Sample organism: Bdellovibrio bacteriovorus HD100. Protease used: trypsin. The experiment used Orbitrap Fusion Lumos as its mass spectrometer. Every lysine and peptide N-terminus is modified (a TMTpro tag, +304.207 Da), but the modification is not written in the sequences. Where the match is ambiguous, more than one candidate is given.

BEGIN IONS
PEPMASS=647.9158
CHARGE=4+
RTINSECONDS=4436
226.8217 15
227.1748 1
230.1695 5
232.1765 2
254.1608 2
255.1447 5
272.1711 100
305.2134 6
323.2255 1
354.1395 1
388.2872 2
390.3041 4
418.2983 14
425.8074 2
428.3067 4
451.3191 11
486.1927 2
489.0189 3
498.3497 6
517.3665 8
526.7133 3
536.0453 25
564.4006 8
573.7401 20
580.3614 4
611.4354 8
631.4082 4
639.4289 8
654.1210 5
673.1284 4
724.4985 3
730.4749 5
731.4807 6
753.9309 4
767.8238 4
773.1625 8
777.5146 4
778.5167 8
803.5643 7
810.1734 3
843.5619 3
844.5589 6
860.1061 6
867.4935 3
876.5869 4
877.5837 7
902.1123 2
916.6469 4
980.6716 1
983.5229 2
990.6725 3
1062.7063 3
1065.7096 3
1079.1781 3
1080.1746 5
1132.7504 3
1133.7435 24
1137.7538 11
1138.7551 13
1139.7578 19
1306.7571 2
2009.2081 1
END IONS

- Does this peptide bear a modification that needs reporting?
  Modifications to report: none.

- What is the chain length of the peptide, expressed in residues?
  It contains 15 residues.

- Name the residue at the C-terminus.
  R (arginine).

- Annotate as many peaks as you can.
  272.1711 y2; 983.5229 y9; 1306.7571 y12; 418.2983 b1; 425.8074 b2 2+; 428.3067 b3 3+; 498.3497 b5 3+; 803.5643 b6 2+; 536.0453 b6 3+; 860.1061 b7 2+; 573.7401 b7 3+; 916.6469 b8 2+; 611.4354 b8 3+; 980.6716 b9 2+; 654.1210 b9 3+; 673.1284 b10 3+; 773.1625 b13 3+; 254.1608 y2-H2O; 255.1447 y2-NH3; 390.3041 a1; 227.1748 internal LL; 305.2134 intact tag

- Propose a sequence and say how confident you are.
  * IKKPLLILQGANDPR, 0.99

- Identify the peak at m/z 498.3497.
  Ion b5 3+ is the peak at m/z 498.3497: the first 5 residues (IKKPL), charge 3+.

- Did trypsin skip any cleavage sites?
  The chain stayed uncut after K2, which makes 1.